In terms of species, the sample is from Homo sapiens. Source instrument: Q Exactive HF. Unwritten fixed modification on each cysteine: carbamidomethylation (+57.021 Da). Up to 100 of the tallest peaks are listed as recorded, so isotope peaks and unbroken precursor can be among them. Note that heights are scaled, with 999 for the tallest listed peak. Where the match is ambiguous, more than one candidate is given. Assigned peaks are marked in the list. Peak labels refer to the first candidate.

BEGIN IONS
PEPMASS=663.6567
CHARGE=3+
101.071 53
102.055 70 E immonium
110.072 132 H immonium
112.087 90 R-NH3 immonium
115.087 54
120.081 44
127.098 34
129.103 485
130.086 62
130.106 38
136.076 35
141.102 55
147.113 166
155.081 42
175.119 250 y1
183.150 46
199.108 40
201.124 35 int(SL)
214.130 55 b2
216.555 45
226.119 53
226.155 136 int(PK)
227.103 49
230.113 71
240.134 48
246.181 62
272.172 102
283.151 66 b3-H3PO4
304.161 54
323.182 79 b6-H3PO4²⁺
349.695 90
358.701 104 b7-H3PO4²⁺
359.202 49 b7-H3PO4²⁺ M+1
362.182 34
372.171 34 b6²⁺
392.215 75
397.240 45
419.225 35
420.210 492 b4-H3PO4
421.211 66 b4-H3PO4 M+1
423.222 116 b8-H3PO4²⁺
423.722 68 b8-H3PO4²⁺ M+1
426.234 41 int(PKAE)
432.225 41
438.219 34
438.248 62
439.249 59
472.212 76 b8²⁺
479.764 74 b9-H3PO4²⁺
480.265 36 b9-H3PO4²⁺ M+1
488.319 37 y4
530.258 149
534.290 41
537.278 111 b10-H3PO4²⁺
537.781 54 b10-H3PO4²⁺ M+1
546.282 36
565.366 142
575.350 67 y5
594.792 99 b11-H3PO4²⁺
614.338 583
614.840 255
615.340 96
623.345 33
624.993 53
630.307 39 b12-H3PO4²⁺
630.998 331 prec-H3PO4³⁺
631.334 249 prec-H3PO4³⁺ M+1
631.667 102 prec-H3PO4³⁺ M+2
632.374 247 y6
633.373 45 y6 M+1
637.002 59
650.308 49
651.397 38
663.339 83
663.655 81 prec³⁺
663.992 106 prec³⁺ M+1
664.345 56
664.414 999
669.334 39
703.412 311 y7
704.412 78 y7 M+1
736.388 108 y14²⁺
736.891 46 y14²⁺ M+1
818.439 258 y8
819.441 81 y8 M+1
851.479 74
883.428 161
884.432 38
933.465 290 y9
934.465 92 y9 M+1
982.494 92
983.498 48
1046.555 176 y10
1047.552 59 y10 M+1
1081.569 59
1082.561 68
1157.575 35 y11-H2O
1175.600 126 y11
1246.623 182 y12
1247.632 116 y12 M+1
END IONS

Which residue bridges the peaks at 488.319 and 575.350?
The observed gap, 87.031, agrees with the residue mass of serine (S), 87.032.

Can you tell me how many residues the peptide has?
18 residues in total.

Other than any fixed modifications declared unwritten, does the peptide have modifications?
Yes. To report: phosphorylation on S3.

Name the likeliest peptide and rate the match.
RGS[+79.9663]HPKAELDDAGSSLLR
Confidence in the match: 0.99
Runners-up: n/a

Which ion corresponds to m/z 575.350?
The signal at m/z 575.350 is annotated y5: the last 5 residues (SSLLR), charge 1+.

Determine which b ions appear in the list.
b2, b6 and b8.